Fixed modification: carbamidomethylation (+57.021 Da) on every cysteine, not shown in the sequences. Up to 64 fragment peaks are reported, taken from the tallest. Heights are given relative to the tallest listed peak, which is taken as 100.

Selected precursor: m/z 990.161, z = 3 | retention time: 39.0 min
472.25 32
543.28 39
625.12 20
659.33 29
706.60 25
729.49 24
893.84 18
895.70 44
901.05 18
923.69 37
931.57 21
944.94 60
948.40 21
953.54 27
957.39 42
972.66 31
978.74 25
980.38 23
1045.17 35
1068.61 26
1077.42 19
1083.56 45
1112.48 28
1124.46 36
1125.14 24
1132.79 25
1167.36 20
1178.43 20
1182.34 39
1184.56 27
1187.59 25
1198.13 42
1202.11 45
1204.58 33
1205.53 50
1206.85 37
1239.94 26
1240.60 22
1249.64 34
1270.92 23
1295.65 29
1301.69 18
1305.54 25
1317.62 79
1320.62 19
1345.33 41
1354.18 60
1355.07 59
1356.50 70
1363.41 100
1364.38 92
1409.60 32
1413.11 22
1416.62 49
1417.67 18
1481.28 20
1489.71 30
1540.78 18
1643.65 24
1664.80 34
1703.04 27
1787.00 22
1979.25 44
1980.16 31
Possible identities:
  VACETSVSTGLVLVAGEITTNCYADIPK | 90%
Modifications: only the fixed ones
Monoisotopic mass: 2967.4569 Da
Intensity explained: 30%
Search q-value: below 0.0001
Source protein: S-adenosylmethionine synthase (metK, A0AAC9QVN8)
Protein positions: 40-67
Taxon: Eubacterium limosum
Observed mass: 2967.461 Da
Identified fragments:
- 1363.41: b26²⁺
- 1317.62: b13
- 1354.18: b26-H2O²⁺
- 944.94: b19²⁺
- 1416.62: b14
- 1182.34: y10
- 543.28: y5
- 1204.58: b12 or y23²⁺
- 472.25: y4
- 659.33: b13²⁺
- 1295.65: y11
- 980.38: y8
- 1787.00: b18
- 1077.42: a11
- 893.84: b18²⁺
- 1417.67: b14+i

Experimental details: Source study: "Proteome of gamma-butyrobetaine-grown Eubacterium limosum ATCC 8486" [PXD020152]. The sample was taken from Eubacterium limosum. The sample: strain: ATCC 8486; genome: CP019962.1; material: cells; treatment: gamma-butyrobetaine as growth substrate; dose: 50 mM; medium: defined anaerobic low salt medium. Proteins were cut into peptides with trypsin. Acquired on Orbitrap Fusion. The fragment scans are low resolution (about ±0.5 m/z).